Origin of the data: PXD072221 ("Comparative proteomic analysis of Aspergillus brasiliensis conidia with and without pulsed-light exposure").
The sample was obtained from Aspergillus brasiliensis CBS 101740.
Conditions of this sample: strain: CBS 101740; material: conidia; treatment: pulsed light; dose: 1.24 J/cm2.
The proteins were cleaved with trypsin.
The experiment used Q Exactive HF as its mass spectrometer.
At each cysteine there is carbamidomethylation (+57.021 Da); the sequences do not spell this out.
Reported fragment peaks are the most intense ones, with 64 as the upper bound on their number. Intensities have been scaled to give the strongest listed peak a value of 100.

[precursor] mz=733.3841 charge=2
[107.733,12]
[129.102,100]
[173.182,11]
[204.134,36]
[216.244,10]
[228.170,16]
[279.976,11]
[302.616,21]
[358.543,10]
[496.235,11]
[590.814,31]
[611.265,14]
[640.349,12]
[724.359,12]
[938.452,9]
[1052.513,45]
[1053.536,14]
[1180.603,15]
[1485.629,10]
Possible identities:
* ADVKGGTIIDYEGK - 99%
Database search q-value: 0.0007; Protein: UTP--glucose-1-phosphate uridylyltransferase (ASPBRDRAFT_59659, A0A1L9U4G0); Species: Aspergillus brasiliensis; Observed mass: 1464.754 Da; Order not shown by the fragments: A1-D2, G5-I8, Y11-E12, G13-K14
Peak labels:
m/z 129.102: y1-H2O
m/z 1052.513: y10
m/z 204.134: y2
m/z 590.814: y11^2
m/z 228.170: int. VK
m/z 1180.603: y11
m/z 611.265: y5
m/z 640.349: y12^2
m/z 724.359: y6
m/z 496.235: y4